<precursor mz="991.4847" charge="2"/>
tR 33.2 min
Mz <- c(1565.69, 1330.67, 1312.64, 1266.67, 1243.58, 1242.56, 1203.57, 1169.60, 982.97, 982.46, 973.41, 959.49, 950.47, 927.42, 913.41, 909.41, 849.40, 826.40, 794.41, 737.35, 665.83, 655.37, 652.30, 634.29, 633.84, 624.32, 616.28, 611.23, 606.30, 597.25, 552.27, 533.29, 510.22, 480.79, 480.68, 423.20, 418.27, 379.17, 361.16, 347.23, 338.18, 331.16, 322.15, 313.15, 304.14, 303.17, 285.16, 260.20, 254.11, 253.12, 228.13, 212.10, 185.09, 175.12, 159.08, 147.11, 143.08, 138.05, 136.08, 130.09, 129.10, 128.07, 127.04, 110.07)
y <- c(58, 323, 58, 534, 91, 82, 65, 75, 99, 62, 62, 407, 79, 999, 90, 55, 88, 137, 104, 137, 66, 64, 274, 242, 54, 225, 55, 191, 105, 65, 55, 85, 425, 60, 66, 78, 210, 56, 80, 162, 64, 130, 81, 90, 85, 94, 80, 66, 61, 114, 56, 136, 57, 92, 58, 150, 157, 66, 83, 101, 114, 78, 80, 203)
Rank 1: ASATPSHPPTQQM[Oxidation]VDASIK, probability 0.99
Chemical formula: C83H136N24O30S
Theoretical neutral mass: 1980.9575 Da
Mass error: -1.3 ppm
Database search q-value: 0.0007
Measured neutral mass: 1980.955 Da
Residues the ladder does not order: A1-S2, A3-T4, P5-H7, P8-Q12, M13-V14
Marked peaks: 110.07 is immonium H | 129.10 is y1-H2O | 130.09 is y1-NH3 | 147.11 is y1 | 159.08 is b2 | 212.10 is b3-H2O | 260.20 is y2 | 303.17 is a4 | 304.14 is int(PSH-H2O) | 313.15 is b4-H2O | 322.15 is int(PSH) | 331.16 is b4 | 347.23 is y3 | 418.27 is y4 | 423.20 is int(TPSH) | 533.29 is y5 | 633.84 is y12-CH4SO²⁺ | 634.29 is b7-H2O | 652.30 is b7 | 665.83 is y12²⁺ | 794.41 is y15-CH4SO²⁺ | 826.40 is y15²⁺ | 959.49 is parent-CH4SO²⁺ | 982.46 is parent-H2O²⁺ | 982.97 is parent-NH3²⁺ | 1203.57 is b12 | 1266.67 is y12-CH4SO | 1312.64 is y12-H2O | 1330.67 is y12

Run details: Species of origin: Drosophila melanogaster. The digest was prepared with trypsin. Which instrument and fragmentation? Q Exactive and HCD.